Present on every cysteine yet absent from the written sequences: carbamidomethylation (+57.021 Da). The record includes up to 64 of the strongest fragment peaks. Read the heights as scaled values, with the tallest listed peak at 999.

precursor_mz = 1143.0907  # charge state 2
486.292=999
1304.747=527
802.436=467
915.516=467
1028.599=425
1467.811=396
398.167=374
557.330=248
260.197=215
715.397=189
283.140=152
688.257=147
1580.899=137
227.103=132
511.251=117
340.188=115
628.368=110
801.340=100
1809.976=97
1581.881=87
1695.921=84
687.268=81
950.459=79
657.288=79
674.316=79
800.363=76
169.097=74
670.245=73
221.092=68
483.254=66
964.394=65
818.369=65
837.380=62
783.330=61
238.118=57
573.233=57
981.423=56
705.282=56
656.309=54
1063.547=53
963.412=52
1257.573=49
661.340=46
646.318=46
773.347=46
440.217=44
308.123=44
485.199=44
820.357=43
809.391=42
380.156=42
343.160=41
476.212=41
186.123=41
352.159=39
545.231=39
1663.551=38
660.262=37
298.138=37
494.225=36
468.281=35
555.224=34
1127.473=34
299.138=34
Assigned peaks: 169.097: PA internal | 221.092: b2 | 227.103: PE internal | 260.197: y2 | 283.140: PAN internal | 298.138: APE internal | 308.123: b3 | 340.188: PEL internal | 343.160: NDL internal | 398.167: PAND internal | 440.217: LYY internal | 468.281: y4-H2O | 476.212: b5 | 486.292: y4 | 511.251: PANDL internal | 557.330: y5 | 573.233: b6-NH3 | 628.368: y6 | 674.316: PANDLY internal | 687.268: b7-H2O | 688.257: b7-NH3 | 705.282: b7 | 715.397: y7 | 800.363: b8-H2O | 801.340: b8-NH3 | 802.436: y8 | 818.369: b8 | 915.516: y9 | 963.412: b9-H2O | 964.394: b9-NH3 | 981.423: b9 | 1028.599: y10 | 1127.473: b10-NH3 | 1257.573: b11 | 1304.747: y12 | 1467.811: y13 | 1580.899: y14 | 1695.921: y15 | 1809.976: y16
Sequence: YGSPANDLYYLILSSAAPELK
Estimated probability: 99%
Modified residues: none
Precursor error: +1.8 ppm
Matched intensity: 84%
Cleavages seen: 15 of 20
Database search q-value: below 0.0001
Observed mass: 2284.167 Da
Residues the ladder does not order: Y1-G2, P4-A5, Y10-L11, P18-E19, L20-K21

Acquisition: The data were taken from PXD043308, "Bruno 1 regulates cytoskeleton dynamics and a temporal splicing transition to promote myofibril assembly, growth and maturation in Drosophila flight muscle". Derived from Drosophila melanogaster. Sample conditions: material: flight muscle. Enzyme used for proteolysis: trypsin. The spectra come from Q Exactive HF, and fragmentation was by HCD.